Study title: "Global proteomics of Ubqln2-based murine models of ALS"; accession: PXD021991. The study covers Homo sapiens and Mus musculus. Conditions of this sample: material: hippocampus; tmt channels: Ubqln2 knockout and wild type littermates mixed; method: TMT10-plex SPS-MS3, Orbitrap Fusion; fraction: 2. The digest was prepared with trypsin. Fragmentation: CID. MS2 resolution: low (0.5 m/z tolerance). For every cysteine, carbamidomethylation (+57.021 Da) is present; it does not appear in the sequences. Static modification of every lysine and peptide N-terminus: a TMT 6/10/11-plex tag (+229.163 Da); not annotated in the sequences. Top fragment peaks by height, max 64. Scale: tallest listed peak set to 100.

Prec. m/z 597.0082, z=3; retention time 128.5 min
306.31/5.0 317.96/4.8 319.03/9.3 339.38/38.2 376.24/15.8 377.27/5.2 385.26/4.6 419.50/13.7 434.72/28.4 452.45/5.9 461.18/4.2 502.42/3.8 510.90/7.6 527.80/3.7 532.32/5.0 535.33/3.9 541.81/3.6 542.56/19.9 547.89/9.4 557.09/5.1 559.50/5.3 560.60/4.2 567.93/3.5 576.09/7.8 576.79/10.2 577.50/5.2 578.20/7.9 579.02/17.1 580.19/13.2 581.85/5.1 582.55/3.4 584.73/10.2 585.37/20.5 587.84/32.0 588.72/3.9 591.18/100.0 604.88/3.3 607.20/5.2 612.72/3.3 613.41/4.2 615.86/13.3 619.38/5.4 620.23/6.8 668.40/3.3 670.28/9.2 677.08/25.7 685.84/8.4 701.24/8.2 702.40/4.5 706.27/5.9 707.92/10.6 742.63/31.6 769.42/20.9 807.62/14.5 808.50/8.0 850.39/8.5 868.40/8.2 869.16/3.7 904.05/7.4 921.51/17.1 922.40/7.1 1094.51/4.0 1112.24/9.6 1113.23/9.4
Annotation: 306.31: y2 +MR; 419.50: y3 +I; 532.32: y4 +L; 619.38: y5 +S; 807.62: y7 +TS; 921.51: y8 +N; 510.90: y9^2 +V; 615.86: y11^2 +PL; 559.50: b3 +TLD; 769.42: b5 +PL; 542.56: b8^2 +VNT; 685.84: b11^2 +SSL; 742.63: b12^2 +I; 677.08: b11-H2O^2; 591.18: precursor-H2O^3; 808.50: y7 iso1; 922.40: y8 iso1
Candidate: TLDPLVNTSSLIMR
Confidence: 99%
Modified residues: only the fixed ones | Theoretical neutral mass: 1788.0018 Da | Explained intensity: 43% | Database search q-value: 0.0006 | Order not fixed by the main ion series: T1-D3, P4-L5, M13-R14